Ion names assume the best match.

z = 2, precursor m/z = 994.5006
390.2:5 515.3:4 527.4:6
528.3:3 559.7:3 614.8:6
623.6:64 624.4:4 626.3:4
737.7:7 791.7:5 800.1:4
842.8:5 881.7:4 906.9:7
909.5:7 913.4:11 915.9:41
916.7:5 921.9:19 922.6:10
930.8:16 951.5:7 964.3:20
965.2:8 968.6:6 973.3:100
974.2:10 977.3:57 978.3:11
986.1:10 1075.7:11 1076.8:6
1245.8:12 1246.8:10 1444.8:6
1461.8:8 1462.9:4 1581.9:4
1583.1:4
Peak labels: 390.2 -> y4, 515.3 -> b4, 527.4 -> y5, 623.6 -> y12 2+, 626.3 -> y6, 737.7 -> y14 2+, 881.7 -> y8, 913.4 -> b8, 915.9 -> y17 2+, 921.9 -> b17 2+, 1075.7 -> y10, 1076.8 -> y10 isotope, 1245.8 -> y12, 1246.8 -> y12 isotope, 1444.8 -> b13-NH3, 1461.8 -> b13, 1462.9 -> b13 isotope, 1581.9 -> b14-NH3, 1583.1 -> b14-NH3 isotope
Match: (carb)-DLNEIDGIGHRVVHGGEK (confidence 0.85); alternatively none of these (confidence 0.15)
PTMs: carbamylation on the N-terminus
Chemical formula: C83H134N28O29
Monoisotopic mass: 1986.9872 Da
Error: -0.3 ppm
Matched intensity: 43%
Cleavages seen: 9 of 17
Measured neutral mass: 1986.987 Da
Residues whose order the peaks leave open: L2-E4, I5-D6, G7-I8, G9-H10, R11-V12, G15-E17

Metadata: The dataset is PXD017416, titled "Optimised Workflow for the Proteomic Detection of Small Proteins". In terms of species, the sample is from Bacillus subtilis subsp. subtilis str. 168. Sample details: strain: 168 trp+; material: cells; extract: Lys-C digest; method: LTQ Orbitrap Elite, CID. The peptide ions were fragmented by CID. Fragment masses are of low resolution, good to about 0.5 m/z.